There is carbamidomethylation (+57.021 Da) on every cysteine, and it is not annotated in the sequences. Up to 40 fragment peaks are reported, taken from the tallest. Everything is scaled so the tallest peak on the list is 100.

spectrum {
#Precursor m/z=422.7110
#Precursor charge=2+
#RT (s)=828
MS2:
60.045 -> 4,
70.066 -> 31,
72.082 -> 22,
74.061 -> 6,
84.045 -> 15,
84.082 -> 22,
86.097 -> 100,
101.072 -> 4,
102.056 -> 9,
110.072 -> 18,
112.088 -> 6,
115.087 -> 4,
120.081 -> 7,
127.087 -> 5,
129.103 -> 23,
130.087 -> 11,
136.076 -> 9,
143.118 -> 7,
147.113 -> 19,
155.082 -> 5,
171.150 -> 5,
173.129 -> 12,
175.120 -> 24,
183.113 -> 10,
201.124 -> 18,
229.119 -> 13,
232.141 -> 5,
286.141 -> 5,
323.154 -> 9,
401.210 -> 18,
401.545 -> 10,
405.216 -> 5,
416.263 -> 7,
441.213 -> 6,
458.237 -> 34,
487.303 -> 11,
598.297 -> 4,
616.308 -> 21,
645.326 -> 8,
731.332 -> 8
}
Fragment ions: y1 +R at 175.120, y4 +PGE at 458.237, y6 +GT at 616.308, y7 +D at 731.332, b2 +LD at 229.119, b3 +G at 286.141, y4-NH3 at 441.213, y6-H2O at 598.297, a2 at 201.124, int(PG-CO) at 127.087, int(PG) at 155.082, immonium P at 70.066, immonium T at 74.061, immonium E-H2O at 84.045, immonium L/I at 86.097, immonium E at 102.056, immonium R-NH3 at 112.088
Proposed peptides:
1) LDGTPGER (0.99)
PTMs: none
Elemental formula: C34H57N11O14
Mass error: -1.4 ppm
Explained intensity: 56%
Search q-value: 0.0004
Species: Homo sapiens

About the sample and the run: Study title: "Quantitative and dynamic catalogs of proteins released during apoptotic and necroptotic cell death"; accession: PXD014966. The sample was prepared from Homo sapiens. Proteolysis was carried out with trypsin. The peptide ions were fragmented by HCD.